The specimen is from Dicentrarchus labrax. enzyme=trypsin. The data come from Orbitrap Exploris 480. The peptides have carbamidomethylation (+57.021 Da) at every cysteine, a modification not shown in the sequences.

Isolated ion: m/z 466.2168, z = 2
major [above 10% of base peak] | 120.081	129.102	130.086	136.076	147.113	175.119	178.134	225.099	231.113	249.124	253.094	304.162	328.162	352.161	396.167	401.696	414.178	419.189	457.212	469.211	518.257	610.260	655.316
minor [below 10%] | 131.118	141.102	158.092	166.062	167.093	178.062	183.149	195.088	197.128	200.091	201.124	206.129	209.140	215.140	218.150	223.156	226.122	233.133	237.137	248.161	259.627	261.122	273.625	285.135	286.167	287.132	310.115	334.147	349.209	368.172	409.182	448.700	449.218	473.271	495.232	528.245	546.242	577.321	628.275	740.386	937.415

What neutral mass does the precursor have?
Evaluating 2 × (m/z − 1.00728) gives 930.419 Da.

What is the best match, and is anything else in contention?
{"EFHVDER": "99%"}

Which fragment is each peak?
304.16  y2
328.16  y5++
518.26  y4
655.32  y5
175.12  y1
396.17  b3-H2O
419.19  y3
249.12  a2
457.21  precursor-H2O++
120.08  immonium F
414.18  b3
352.16  internal HVD
610.26  b5-H2O
401.70  y6++
209.14  internal HV-CO
237.14  internal HV
285.14  internal FH
628.28  b5
158.09  y1-NH3
495.23  b4-H2O
287.13  y2-NH3

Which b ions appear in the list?
b3 and b5.